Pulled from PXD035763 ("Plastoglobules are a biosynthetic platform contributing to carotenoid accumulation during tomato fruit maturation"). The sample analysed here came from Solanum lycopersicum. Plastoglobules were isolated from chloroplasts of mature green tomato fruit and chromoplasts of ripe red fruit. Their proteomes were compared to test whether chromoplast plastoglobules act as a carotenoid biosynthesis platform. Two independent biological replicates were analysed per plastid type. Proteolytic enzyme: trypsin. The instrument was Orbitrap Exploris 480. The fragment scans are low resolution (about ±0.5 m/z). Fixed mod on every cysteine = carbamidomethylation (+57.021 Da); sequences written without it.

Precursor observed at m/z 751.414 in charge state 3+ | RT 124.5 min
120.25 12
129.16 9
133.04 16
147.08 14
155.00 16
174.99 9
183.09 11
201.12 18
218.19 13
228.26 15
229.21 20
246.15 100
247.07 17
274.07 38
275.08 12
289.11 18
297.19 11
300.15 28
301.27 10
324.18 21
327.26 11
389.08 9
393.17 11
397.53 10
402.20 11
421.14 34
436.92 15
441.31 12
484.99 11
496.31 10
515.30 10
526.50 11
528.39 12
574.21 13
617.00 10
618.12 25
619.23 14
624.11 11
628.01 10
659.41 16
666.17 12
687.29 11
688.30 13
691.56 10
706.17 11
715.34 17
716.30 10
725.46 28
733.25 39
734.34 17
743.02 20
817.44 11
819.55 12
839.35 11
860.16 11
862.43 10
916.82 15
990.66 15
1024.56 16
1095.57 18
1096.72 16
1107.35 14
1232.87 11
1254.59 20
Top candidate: CLFLANDWHASLVPLLLAAK [99%]
Modified residues: only the fixed ones | Elemental formula: C106H166N26O26S | Calculated monoisotopic mass: 2251.2187 Da | Matched intensity: 36% | Species: Solanum lycopersicum | Observed mass: 2251.220 Da | Order not shown by the fragments: C1-L2, A5-W8, S11-V13, P14-L15
Marked peaks:
m/z 133.04: a1
m/z 147.08: y1
m/z 218.19: y2
m/z 246.15: a2
m/z 274.07: b2
m/z 289.11: y3
m/z 393.17: a3
m/z 402.20: y4
m/z 421.14: b3
m/z 515.30: y5
m/z 617.00: y12 2+
m/z 725.46: y7
m/z 860.16: y16 2+
m/z 916.82: y17 2+ or b16-H2O 2+
m/z 1024.56: y10
m/z 1095.57: y11
m/z 1232.87: y12